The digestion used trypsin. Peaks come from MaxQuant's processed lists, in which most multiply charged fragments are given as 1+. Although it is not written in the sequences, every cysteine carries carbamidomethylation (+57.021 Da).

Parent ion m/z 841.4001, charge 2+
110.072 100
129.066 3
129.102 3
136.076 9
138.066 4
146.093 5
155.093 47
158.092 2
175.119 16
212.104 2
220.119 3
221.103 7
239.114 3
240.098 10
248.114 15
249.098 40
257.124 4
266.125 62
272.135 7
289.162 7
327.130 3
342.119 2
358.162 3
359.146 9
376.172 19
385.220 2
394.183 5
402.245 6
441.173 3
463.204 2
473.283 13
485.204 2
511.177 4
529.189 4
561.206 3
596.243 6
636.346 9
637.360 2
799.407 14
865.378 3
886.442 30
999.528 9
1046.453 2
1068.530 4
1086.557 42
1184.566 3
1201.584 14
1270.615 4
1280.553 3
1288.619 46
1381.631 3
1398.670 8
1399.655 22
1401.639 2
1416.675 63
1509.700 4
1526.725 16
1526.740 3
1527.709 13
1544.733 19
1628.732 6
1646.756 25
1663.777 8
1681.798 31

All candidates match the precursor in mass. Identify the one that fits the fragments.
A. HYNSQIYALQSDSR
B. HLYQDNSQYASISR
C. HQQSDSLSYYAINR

Selected: C, HQQSDSLSYYAINR. Per candidate, the matched b and y ions number 2 for A, 2 for B and 18 for C.

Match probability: 99%
Peak labels: 110.072 is imm H, 1416.675 is y12, 266.125 is b2, 1288.619 is y11, 1086.557 is y9, 249.098 is b2-NH3, 1681.798 is parent, 886.442 is y7, 1399.655 is y12-NH3, 1544.733 is y13, 376.172 is b3-H2O, 1526.725 is y13-H2O, 175.119 is y1, 248.114 is b2-H2O, 799.407 is y6, 1201.584 is y10, 1527.709 is y13-NH3, 473.283 is y4, 636.346 is y5, 999.528 is y8, 136.076 is imm Y, 1398.670 is y12-H2O, 289.162 is y2, 272.135 is y2-NH3, 402.245 is y3, 596.243 is b5, 394.183 is b3, 257.124 is internal-QQ, 1270.615 is y11-H2O, 865.378 is b8-H2O, 1280.553 is b11, 1184.566 is y10-NH3, 158.092 is y1-NH3, 385.220 is y3-NH3, 463.204 is b4-H2O, 1046.453 is b9, 485.204 is internal-SYYA